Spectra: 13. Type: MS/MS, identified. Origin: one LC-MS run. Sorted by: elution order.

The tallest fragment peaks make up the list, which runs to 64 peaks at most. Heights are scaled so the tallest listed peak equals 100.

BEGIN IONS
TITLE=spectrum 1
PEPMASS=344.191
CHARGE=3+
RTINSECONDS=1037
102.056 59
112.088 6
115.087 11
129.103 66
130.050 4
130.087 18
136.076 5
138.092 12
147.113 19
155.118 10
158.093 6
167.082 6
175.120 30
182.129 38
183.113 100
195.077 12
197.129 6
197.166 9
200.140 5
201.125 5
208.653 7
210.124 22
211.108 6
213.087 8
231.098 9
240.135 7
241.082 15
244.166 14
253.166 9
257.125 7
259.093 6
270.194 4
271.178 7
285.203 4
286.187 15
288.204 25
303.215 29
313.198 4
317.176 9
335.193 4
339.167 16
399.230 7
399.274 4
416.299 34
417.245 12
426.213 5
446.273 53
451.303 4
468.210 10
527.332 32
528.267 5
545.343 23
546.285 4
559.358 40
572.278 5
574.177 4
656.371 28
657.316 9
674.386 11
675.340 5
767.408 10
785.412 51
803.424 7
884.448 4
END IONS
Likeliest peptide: QVEEEIRK
Certainty: very high
Monoisotopic mass: 1029.5455 Da
Identified fragments: 147.113 -> y1 | 303.215 -> y2 | 416.299 -> y3 | 208.653 -> y3++ | 545.343 -> y4 | 674.386 -> y5 | 803.424 -> y6 | 884.448 -> b7 | 129.103 -> y1-H2O | 130.087 -> y1-NH3 | 285.203 -> y2-H2O | 286.187 -> y2-NH3 | 399.274 -> y3-NH3 | 527.332 -> y4-H2O | 656.371 -> y5-H2O | 785.412 -> y6-H2O | 210.124 -> b2-H2O | 211.108 -> b2-NH3 | 339.167 -> b3-H2O | 468.210 -> b4-H2O | 200.140 -> a2 | 102.056 -> immonium E | 112.088 -> immonium R-NH3

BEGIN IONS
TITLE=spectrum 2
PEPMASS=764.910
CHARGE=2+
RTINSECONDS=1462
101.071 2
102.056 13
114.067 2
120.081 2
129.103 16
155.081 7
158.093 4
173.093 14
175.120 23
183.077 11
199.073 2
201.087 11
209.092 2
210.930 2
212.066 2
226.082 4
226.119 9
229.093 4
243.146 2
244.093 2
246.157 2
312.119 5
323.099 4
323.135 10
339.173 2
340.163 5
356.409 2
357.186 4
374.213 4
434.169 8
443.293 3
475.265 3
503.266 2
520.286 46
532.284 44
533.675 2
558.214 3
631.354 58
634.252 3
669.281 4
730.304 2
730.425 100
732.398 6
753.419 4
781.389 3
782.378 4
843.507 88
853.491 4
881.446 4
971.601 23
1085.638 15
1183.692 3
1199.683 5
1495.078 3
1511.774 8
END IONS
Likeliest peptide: EAENNKLVVGTQAR
Certainty: very high
Monoisotopic mass: 1527.8005 Da
Identified fragments: 175.120 -> y1 | 246.157 -> y2 | 374.213 -> y3 | 475.265 -> y4 | 532.284 -> y5 | 631.354 -> y6 | 730.425 -> y7 | 843.507 -> y8 | 971.601 -> y9 | 1085.638 -> y10 | 1199.683 -> y11 | 201.087 -> b2 | 558.214 -> b5 | 158.093 -> y1-NH3 | 357.186 -> y3-NH3 | 183.077 -> b2-H2O | 312.119 -> b3-H2O | 669.281 -> b6-NH3 | 781.389 -> b7-H2O | 782.378 -> b7-NH3 | 881.446 -> b8-NH3 | 102.056 -> a1 | 173.093 -> a2 | 226.082 -> int EN-H2O | 229.093 -> int NN | 243.146 -> int NK | 244.093 -> int EN | 101.071 -> immonium Q

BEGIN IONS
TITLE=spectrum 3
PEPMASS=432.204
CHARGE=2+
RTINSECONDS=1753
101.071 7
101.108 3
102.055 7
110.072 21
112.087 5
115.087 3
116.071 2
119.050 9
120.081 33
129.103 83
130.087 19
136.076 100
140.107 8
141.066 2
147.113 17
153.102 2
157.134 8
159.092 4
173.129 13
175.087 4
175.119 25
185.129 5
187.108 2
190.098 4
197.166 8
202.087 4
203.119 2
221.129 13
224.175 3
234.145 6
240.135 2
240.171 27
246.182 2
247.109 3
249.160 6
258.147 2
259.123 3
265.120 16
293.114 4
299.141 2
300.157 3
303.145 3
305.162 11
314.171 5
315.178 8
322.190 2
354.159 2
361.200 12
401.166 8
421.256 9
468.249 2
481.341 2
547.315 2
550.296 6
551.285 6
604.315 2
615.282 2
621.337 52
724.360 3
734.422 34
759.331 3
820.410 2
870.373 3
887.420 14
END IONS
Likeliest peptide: TFM(+15.99)SFSK
Certainty: high
Monoisotopic mass: 862.3895 Da
Identified fragments: 147.113 -> y1 | 234.145 -> y2 | 468.249 -> y4 | 615.282 -> y5 | 129.103 -> y1-H2O | 130.087 -> y1-NH3 | 551.285 -> y5-CH4SO | 299.141 -> y5-H2O++ | 221.129 -> a2 | 101.108 -> immonium K | 120.081 -> immonium F
Apparently also in the isolation window: KLAEVFR [z=2] - 175.119 -> y1 | 322.190 -> y2 | 421.256 -> y3 | 550.296 -> y4 | 621.337 -> y5 | 734.422 -> y6

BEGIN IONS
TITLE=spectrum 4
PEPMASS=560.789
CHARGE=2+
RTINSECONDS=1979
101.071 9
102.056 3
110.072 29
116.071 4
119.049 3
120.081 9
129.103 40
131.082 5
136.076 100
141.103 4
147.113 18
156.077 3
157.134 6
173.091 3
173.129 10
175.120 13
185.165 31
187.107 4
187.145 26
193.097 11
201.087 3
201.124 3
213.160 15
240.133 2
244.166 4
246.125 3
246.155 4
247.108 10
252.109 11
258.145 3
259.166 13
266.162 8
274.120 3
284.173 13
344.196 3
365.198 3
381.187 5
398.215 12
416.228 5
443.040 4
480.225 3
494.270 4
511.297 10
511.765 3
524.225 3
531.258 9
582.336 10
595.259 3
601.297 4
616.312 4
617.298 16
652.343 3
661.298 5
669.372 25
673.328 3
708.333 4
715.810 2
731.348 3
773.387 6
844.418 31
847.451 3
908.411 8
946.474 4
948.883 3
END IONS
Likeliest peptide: LVAEIDSAM(+15.99)R
Certainty: high
Monoisotopic mass: 1119.5594 Da
Identified fragments: 175.120 -> y1 | 480.225 -> y4 | 595.259 -> y5 | 708.333 -> y6 | 908.411 -> y8 | 213.160 -> b2 | 946.474 -> b9 | 416.228 -> y4-CH4SO | 531.258 -> y5-CH4SO | 844.418 -> y8-CH4SO | 185.165 -> a2 | 102.056 -> immonium E

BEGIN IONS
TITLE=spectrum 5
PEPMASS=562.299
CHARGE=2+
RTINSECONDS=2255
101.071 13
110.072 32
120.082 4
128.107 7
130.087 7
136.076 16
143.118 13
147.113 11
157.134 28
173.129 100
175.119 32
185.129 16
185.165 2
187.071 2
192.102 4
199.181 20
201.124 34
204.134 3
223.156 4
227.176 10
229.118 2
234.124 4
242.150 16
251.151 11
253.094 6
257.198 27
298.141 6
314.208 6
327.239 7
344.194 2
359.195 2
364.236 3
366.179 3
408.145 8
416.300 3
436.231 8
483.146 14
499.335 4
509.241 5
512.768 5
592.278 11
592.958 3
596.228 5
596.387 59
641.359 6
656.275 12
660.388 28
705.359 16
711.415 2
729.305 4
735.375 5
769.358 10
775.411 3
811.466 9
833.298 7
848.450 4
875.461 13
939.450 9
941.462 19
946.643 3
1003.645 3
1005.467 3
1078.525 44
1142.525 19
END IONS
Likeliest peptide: ALGIIM(+15.99)TGM(+15.99)GK
Certainty: high
Monoisotopic mass: 1122.5777 Da
Identified fragments: 147.113 -> y1 | 204.134 -> y2 | 509.241 -> y5 | 656.275 -> y6 | 769.358 -> y7 | 185.129 -> b2 | 242.150 -> b3 | 130.087 -> y1-NH3 | 344.194 -> y4-CH4SO | 592.278 -> y6-CH4SO | 705.359 -> y7-CH4SO | 875.461 -> y9-CH4SO | 157.134 -> a2
Apparently also in the isolation window: TVLILHDDDPM(+15.99)LKR [z=3] - 175.119 -> y1 | 201.124 -> b2 | 314.208 -> b3 | 416.300 -> y3 | 660.388 -> y5 | 775.411 -> y6 | 1005.467 -> y8 | 1142.525 -> y9

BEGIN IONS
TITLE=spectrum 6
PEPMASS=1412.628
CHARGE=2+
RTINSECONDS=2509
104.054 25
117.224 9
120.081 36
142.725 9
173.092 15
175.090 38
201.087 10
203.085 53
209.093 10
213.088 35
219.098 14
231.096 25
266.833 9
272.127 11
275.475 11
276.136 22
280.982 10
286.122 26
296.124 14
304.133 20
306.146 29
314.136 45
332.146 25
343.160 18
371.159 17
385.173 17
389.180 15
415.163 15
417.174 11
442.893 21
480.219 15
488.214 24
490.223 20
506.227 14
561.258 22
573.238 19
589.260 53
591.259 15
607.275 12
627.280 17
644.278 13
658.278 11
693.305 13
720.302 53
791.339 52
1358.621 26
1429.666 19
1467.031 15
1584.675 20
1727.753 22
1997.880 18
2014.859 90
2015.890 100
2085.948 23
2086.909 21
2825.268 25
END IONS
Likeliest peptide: MATETGFAPSEGSEAAREQGGQAEAAAAE
Certainty: high
Monoisotopic mass: 2823.2253 Da
Identified fragments: 219.098 -> y2 | 1358.621 -> y14 | 1429.666 -> y15 | 2015.890 -> y21 | 2086.909 -> y22 | 203.085 -> b2 | 304.133 -> b3 | 201.087 -> y2-H2O | 272.127 -> y3-H2O | 343.160 -> y4-H2O | 1997.880 -> y21-H2O | 286.122 -> b3-H2O | 415.163 -> b4-H2O | 573.238 -> b6-H2O | 720.302 -> b7-H2O | 791.339 -> b8-H2O | 175.090 -> a2 | 276.136 -> a3 | 173.092 -> int AT | 213.088 -> int TE-H2O | 231.096 -> int TE | 296.124 -> int PSE-H2O | 306.146 -> int TGF | 314.136 -> int PSE | 332.146 -> int TET | 371.159 -> int PSEG | 385.173 -> int APSE | 104.054 -> immonium M | 120.081 -> immonium F

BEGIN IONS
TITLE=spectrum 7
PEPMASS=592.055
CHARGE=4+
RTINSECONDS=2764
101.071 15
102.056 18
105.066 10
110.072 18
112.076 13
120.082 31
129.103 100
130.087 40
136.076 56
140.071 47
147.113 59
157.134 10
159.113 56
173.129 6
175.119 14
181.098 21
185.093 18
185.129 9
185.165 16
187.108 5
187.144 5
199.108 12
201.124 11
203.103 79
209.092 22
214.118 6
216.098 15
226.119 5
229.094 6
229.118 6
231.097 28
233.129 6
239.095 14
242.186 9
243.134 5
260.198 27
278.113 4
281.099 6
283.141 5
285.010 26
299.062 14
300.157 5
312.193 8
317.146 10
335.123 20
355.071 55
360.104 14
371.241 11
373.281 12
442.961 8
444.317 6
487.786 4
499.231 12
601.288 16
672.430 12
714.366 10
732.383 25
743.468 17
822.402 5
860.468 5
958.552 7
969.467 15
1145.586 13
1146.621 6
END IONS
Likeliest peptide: TESVNNGKNYIGDIKDEDLLK
Certainty: high
Monoisotopic mass: 2364.1809 Da
Identified fragments: 147.113 -> y1 | 260.198 -> y2 | 373.281 -> y3 | 187.144 -> y3++ | 732.383 -> y6 | 860.468 -> y7 | 1145.586 -> y10 | 231.097 -> b2 | 129.103 -> y1-H2O | 130.087 -> y1-NH3 | 242.186 -> y2-H2O | 714.366 -> y6-H2O | 203.103 -> a2 | 360.104 -> int DED | 102.056 -> immonium E | 136.076 -> immonium Y

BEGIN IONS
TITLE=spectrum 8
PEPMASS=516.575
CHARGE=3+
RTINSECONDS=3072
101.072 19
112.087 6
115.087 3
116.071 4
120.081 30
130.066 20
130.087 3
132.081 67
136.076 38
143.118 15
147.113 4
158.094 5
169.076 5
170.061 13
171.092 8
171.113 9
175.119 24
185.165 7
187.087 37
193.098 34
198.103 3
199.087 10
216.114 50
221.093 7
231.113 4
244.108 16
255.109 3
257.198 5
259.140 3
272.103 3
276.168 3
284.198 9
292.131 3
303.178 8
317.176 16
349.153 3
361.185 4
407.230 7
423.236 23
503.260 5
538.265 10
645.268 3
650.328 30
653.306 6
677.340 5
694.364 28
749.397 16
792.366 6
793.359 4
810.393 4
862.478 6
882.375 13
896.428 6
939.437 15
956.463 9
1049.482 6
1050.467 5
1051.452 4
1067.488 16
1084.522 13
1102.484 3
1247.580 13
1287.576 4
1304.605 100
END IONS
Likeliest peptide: GWGYQFDRDFTR
Certainty: very high
Monoisotopic mass: 1546.6953 Da
Identified fragments: 175.119 -> y1 | 276.168 -> y2 | 423.236 -> y3 | 538.265 -> y4 | 694.364 -> y5 | 956.463 -> y7 | 1084.522 -> y8 | 1247.580 -> y9 | 1304.605 -> y10 | 244.108 -> b2 | 158.094 -> y1-NH3 | 259.140 -> y2-NH3 | 677.340 -> y5-NH3 | 792.366 -> y6-NH3 | 939.437 -> y7-NH3 | 1067.488 -> y8-NH3 | 1287.576 -> y10-NH3 | 216.114 -> a2 | 193.098 -> int GY-CO | 221.093 -> int GY | 292.131 -> int YQ | 349.153 -> int GYQ | 101.072 -> immonium Q | 112.087 -> immonium R-NH3 | 120.081 -> immonium F | 136.076 -> immonium Y
Apparently also in the isolation window: GILVFAEQR [z=2] - 171.113 -> b2 | 284.198 -> b3 | 303.178 -> y2 | 503.260 -> y4 | 650.328 -> y5 | 749.397 -> y6 | 862.478 -> y7

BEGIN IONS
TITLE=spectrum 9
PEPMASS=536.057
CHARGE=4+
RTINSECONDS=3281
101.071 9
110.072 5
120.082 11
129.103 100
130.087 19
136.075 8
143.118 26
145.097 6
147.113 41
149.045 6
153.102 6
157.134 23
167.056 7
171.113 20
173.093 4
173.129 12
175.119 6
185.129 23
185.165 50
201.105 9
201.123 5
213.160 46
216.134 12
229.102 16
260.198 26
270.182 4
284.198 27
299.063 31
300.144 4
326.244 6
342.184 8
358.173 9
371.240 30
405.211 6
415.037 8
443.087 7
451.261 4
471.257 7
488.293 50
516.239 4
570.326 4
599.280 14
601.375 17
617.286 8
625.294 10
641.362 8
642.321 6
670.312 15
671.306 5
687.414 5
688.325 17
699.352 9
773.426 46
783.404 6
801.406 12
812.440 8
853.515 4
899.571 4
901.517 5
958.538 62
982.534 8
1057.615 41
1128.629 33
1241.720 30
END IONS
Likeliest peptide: SKDGQTALVLAVGKGDLPMIK
Certainty: very high
Monoisotopic mass: 2140.1926 Da
Identified fragments: 147.113 -> y1 | 260.198 -> y2 | 488.293 -> y4 | 601.375 -> y5 | 773.426 -> y7 | 901.517 -> y8 | 451.261 -> y8++ | 958.538 -> y9 | 1057.615 -> y10 | 1128.629 -> y11 | 1241.720 -> y12 | 216.134 -> b2 | 516.239 -> b5 | 617.286 -> b6 | 688.325 -> b7 | 801.406 -> b8 | 129.103 -> y1-H2O | 130.087 -> y1-NH3 | 471.257 -> y4-NH3 | 599.280 -> b6-H2O | 300.144 -> b6-H2O++ | 670.312 -> b7-H2O | 671.306 -> b7-NH3 | 783.404 -> b8-H2O | 143.118 -> int AV-CO | 145.097 -> int TA-CO | 157.134 -> int AL-CO | 171.113 -> int AV | 173.093 -> int TA | 185.129 -> int AL | 185.165 -> int LV-CO | 201.105 -> int PM-CO | 213.160 -> int LV | 229.102 -> int PM | 284.198 -> int ALV | 326.244 -> int LVL | 342.184 -> int LPM | 358.173 -> int GQTA | 101.071 -> immonium Q

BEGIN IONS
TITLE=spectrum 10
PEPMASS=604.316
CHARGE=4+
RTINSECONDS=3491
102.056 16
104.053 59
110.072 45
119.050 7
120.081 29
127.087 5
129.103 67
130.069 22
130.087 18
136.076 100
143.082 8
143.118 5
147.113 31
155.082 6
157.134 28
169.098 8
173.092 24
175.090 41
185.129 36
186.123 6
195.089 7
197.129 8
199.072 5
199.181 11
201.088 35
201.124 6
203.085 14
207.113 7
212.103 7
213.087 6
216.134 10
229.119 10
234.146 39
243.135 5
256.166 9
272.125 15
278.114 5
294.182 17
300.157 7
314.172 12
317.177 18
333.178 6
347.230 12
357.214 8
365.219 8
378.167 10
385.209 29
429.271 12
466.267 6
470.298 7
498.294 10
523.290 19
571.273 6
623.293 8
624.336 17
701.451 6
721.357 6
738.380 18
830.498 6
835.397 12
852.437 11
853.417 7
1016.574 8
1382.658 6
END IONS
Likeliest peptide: MAESSAGKDTIIGHWEIAGIISK
Certainty: high
Monoisotopic mass: 2413.2311 Da
Identified fragments: 147.113 -> y1 | 234.146 -> y2 | 347.230 -> y3 | 701.451 -> y7 | 830.498 -> y8 | 1016.574 -> y9 | 203.085 -> b2 | 129.103 -> y1-H2O | 130.087 -> y1-NH3 | 216.134 -> y2-H2O | 175.090 -> a2 | 314.172 -> int EIA | 102.056 -> immonium E | 104.053 -> immonium M | 110.072 -> immonium H
Apparently also in the isolation window: LAAEIIDAYNNTGTAFK [z=3] - 185.129 -> b2 | 256.166 -> b3 | 294.182 -> y2 | 365.219 -> y3 | 385.209 -> b4 | 466.267 -> y4 | 498.294 -> b5 | 523.290 -> y5 | 624.336 -> y6 | 738.380 -> y7

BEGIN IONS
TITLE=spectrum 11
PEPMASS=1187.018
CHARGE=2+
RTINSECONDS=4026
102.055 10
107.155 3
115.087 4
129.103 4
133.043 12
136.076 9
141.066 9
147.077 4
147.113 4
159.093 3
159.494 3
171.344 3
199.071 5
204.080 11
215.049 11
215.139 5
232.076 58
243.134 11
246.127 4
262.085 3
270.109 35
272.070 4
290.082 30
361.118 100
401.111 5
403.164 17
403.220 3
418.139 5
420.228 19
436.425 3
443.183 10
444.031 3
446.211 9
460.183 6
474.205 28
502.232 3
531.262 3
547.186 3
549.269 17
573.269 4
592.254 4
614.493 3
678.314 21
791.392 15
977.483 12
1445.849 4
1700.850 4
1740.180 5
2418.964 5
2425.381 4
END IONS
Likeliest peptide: AC(+57.02)EIVYNEC(+57.02)EQWLEEC(+57.02)LK
Certainty: very high
Monoisotopic mass: 2372.0123 Da
Identified fragments: 147.113 -> y1 | 420.228 -> y3 | 549.269 -> y4 | 678.314 -> y5 | 791.392 -> y6 | 977.483 -> y7 | 232.076 -> b2 | 361.118 -> b3 | 474.205 -> b4 | 573.269 -> b5 | 129.103 -> y1-H2O | 531.262 -> y4-H2O | 204.080 -> a2 | 215.139 -> int EI-CO | 243.134 -> int EI | 262.085 -> int C(+57.02)E-CO | 272.070 -> int C(+57.02)E-H2O | 290.082 -> int C(+57.02)E | 403.164 -> int C(+57.02)EI | 418.139 -> int C(+57.02)EQ | 502.232 -> int C(+57.02)EIV | 547.186 -> int EC(+57.02)EQ | 102.055 -> immonium E | 133.043 -> immonium C(cam) | 136.076 -> immonium Y | 159.093 -> immonium W

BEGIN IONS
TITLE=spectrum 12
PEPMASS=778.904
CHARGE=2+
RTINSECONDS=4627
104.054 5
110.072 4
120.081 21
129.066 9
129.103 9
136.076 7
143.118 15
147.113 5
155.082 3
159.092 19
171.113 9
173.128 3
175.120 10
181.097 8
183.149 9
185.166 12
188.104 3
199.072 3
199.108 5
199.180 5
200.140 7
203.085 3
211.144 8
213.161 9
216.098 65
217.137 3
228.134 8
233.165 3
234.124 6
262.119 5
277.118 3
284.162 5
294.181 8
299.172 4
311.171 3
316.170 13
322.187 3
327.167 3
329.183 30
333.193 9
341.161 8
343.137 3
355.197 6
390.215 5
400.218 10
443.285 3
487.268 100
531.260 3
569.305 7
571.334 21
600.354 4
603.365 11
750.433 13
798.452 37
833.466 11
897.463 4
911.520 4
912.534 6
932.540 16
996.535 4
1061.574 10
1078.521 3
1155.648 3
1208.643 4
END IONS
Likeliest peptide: GLNFEVM(+15.99)FPAIFR
Certainty: high
Monoisotopic mass: 1555.7857 Da
Identified fragments: 175.120 -> y1 | 322.187 -> y2 | 603.365 -> y5 | 750.433 -> y6 | 897.463 -> y7 | 996.535 -> y8 | 171.113 -> b2 | 833.466 -> y7-CH4SO | 932.540 -> y8-CH4SO | 1061.574 -> y9-CH4SO | 1208.643 -> y10-CH4SO | 143.118 -> a2 | 104.054 -> immonium M | 120.081 -> immonium F
Apparently also in the isolation window: TNLAMLIPTLPGWK [z=2] - 147.113 -> y1 | 216.098 -> b2 | 329.183 -> b3 | 333.193 -> y2 | 390.215 -> y3 | 400.218 -> b4 | 487.268 -> y4 | 531.260 -> b5 | 600.354 -> y5 | 798.452 -> y7

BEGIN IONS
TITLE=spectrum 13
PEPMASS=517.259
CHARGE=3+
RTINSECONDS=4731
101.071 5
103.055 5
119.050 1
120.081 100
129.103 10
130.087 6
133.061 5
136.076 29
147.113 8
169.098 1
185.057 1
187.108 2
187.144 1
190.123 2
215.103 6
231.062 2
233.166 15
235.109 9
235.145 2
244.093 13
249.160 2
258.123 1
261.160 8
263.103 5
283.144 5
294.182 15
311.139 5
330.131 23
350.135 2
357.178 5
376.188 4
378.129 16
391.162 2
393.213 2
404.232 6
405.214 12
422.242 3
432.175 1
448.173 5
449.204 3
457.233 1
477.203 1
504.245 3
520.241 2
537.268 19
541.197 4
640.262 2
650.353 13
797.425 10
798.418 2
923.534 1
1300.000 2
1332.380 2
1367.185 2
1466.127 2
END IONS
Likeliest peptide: VDDFYIFIDQFK
Certainty: very high
Monoisotopic mass: 1548.7500 Da
Identified fragments: 147.113 -> y1 | 294.182 -> y2 | 422.242 -> y3 | 537.268 -> y4 | 650.353 -> y5 | 797.425 -> y6 | 215.103 -> b2 | 330.131 -> b3 | 477.203 -> b4 | 640.262 -> b5 | 129.103 -> y1-H2O | 130.087 -> y1-NH3 | 404.232 -> y3-H2O | 405.214 -> y3-NH3 | 520.241 -> y4-NH3 | 187.108 -> a2 | 449.204 -> a4 | 231.062 -> int DD | 233.166 -> int IF-CO | 235.109 -> int DF-CO | 244.093 -> int DQ | 261.160 -> int IF | 263.103 -> int DF | 283.144 -> int FY-CO | 311.139 -> int FY | 357.178 -> int IDQ | 376.188 -> int FID | 378.129 -> int DDF | 391.162 -> int DQF | 504.245 -> int FIDQ | 541.197 -> int DDFY | 101.071 -> immonium Q | 120.081 -> immonium F | 136.076 -> immonium Y

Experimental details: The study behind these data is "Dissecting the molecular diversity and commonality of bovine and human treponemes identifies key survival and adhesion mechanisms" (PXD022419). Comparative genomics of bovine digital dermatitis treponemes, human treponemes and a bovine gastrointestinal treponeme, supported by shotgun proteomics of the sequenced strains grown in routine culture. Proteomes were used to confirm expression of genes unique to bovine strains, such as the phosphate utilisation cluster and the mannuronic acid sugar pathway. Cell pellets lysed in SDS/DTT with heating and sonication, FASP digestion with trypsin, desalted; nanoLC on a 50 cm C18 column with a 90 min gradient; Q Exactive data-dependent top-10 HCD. Experimental condition: material: cell pellet. The digestion used trypsin. Spectra were acquired on Q Exactive.